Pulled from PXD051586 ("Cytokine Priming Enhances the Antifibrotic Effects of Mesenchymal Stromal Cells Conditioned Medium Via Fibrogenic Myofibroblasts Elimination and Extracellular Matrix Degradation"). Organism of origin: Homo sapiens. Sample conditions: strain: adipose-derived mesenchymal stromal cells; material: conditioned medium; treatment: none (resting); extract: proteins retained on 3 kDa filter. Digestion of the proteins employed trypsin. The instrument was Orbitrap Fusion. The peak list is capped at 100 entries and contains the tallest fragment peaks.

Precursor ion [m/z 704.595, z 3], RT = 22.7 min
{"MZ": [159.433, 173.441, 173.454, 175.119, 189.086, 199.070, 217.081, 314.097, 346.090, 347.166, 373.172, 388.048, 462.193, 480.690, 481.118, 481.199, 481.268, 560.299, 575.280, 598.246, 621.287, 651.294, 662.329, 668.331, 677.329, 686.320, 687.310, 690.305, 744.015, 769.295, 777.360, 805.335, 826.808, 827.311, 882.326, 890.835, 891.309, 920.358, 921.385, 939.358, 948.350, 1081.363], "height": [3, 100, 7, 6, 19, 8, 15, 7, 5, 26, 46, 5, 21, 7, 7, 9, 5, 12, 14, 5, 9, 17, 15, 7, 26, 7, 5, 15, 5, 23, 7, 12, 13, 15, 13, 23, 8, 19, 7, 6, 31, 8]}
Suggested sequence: DTDQDGRGDAC[Carboxymethyl]DDDIDGDR
Assignment confidence: confident
Formula: C77H118N26O42S | Backbone bonds with an ion: 13 of 18 | Source protein: Cartilage oligomeric matrix protein (COMP, P49747) | Species: Homo sapiens | Observed mass: 2110.763 Da
Fragment annotation: y1 (175.119), a2 (189.086), b2-H2O (199.070), b2 (217.081), b3-H2O (314.097), DDD internal (346.090), y3 (347.166), y4 (462.193), b9^2 (480.690), y5 (575.280), y6 (690.305), y14^2 (769.295), y7 (805.335), y15^2 (826.808), y15^2 iso1 (827.311), y16-NH3^2 (882.326), y16^2 (890.835), y8 (920.358), y17^2 (948.350), y9 (1081.363)